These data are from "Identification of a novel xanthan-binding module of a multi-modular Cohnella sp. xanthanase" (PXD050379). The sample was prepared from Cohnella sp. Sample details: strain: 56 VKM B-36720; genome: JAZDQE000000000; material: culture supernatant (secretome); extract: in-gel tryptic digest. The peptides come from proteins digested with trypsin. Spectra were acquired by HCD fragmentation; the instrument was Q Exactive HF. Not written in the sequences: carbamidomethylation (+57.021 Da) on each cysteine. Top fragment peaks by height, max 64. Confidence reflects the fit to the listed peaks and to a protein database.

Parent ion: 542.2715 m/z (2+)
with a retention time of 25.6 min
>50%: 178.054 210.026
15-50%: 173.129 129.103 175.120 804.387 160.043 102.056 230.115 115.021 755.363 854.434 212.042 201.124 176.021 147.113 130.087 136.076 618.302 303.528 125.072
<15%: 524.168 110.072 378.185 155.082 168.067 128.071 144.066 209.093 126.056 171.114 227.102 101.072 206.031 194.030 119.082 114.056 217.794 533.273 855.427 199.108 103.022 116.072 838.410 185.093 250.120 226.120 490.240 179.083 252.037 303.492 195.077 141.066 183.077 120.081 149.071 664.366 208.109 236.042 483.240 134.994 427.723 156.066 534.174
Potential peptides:
* TQVHQWER	0.98
Mods: none
Molecular formula: C47H70N16O14
Share of listed intensity explained: 22%
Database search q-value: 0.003
Stretches of unproven order: T1-Q2, W6-E7
What each peak is: 101.072 is imm. Q; 102.056 is imm. E; 110.072 is imm. H; 175.120 is y1; 230.115 is b2; 378.185 is y5^2; 427.723 is y6^2; 483.240 is y7-NH3^2; 490.240 is y3; 533.273 is p-H2O^2; 618.302 is y4; 755.363 is y5; 854.434 is y6